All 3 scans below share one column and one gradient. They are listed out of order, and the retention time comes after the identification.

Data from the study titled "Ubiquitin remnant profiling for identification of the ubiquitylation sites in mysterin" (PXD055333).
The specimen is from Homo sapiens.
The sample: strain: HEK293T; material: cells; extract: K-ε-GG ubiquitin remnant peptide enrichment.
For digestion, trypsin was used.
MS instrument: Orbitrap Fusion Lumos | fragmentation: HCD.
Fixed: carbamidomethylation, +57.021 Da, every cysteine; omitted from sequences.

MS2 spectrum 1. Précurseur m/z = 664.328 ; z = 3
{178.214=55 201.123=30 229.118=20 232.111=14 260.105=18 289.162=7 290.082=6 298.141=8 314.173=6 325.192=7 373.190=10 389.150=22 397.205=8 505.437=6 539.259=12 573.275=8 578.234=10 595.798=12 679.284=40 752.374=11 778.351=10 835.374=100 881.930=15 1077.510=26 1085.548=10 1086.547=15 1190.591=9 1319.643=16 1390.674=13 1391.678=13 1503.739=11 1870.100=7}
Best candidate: VECVLAELK(+114.04)GVTCENR (prob. 0.99)
Ions assigned: {"y(7)": 835.374, "y(5)": 679.284, "a(2)": 201.123, "y(8)": 1077.510, "b(3)": 389.150, "b(2)": 229.118, "internal CV": 260.105, "y(10)": 1319.643, "y(14) 2+": 881.930, "internal CV-CO": 232.111, "y(11) iso1": 1391.678, "y(11)": 1390.674, "y(9) 2+": 595.798, "y(8) 2+": 539.259, "y(12)": 1503.739, "y(12) 2+": 752.374, "y(6)": 778.351, "y(4)": 578.234, "internal CVL": 373.190, "y(9)": 1190.591, "y(2)": 289.162, "internal EC": 290.082, "internal LAE": 314.173}
RT: 71.7 min

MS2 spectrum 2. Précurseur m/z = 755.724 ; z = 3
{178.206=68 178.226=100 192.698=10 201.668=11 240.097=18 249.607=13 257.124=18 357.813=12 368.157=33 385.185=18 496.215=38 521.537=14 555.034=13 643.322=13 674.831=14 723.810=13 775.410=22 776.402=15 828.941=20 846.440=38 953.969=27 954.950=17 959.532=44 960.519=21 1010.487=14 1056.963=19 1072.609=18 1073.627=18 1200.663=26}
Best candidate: (-17.03)-QQQQIEAQQQLLATK(+114.04)EQR (prob. 0.99)
Ions assigned: {"y(7)": 959.532, "y(6)": 846.440, "b(4)": 496.215, "b(3)": 368.157, "y(9)": 1200.663, "y(5)": 775.410, "y(13) 2+": 828.941, "internal QQQ": 385.185, "b(2)": 240.097, "y(8)": 1072.609}
RT: 64.5 min

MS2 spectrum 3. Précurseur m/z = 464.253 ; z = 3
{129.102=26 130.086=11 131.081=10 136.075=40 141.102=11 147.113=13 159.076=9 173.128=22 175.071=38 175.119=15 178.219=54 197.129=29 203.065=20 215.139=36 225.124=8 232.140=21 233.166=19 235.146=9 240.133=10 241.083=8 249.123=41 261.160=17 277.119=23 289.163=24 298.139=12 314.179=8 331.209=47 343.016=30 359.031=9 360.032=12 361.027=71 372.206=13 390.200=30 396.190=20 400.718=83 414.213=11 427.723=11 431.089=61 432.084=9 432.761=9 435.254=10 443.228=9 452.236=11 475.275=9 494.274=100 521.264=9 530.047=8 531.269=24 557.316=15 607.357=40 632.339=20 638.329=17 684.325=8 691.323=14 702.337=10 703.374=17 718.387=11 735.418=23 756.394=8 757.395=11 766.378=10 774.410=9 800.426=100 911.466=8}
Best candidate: ELNGK(+114.04)QIYVGR (prob. 0.99)
Ions assigned: {"y(4)": 494.274, "y(3)": 331.209, "Imm-Y": 136.075, "y(5)": 607.357, "a(2)": 215.139, "y(6)": 735.418, "y(2)": 232.140, "b(4)-H2O": 396.190, "b(5)-H2O": 638.329, "y(1)": 175.119, "y(6)-NH3": 718.387, "internal NGK(+114.04)": 414.213, "b(6)-H2O": 766.378, "b(2)-H2O": 225.124, "y(3)-NH3": 314.179}
RT: 48.0 min